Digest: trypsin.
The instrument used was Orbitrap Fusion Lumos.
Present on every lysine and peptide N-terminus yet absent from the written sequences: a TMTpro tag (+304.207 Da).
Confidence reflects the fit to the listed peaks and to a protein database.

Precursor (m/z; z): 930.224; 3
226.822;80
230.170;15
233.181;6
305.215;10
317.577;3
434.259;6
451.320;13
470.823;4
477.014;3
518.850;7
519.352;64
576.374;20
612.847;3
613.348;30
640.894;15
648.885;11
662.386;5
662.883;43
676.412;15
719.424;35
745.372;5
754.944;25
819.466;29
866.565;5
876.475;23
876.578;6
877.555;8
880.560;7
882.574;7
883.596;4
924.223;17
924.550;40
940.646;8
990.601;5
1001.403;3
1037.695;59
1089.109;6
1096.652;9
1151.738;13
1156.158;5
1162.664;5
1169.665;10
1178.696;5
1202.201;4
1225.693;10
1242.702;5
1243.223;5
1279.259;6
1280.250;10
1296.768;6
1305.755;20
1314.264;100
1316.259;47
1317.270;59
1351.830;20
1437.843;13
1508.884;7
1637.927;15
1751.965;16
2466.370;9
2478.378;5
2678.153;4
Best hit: EKTEEVIAENPGKK - 99%
PTMs: only the fixed ones | Molecular formula: C99[13C]28H214N22[15N]8O37 | Residues the ladder does not order: T3-E4, G12-K13
Explained peaks: 519.35: y4^2, 1037.70: y4, 662.88: b6^2, 924.55: parent-17^3, 719.42: b7^2, 613.35: b5^2, 819.47: b9^2, 754.94: b8^2, 576.37: y5^2, 1351.83: y7, 924.22: parent-18^3, 1751.97: b10, 1637.93: b9, 640.89: y6^2, 676.41: y7^2, 1151.74: y5, 1437.84: b7, 451.32: y1, 1225.69: b5, 1169.67: b13^2, 305.22: intact tag, 1096.65: b4, 940.65: y3, 1508.88: b8, 434.26: b1, 866.57: b2, 470.82: y3^2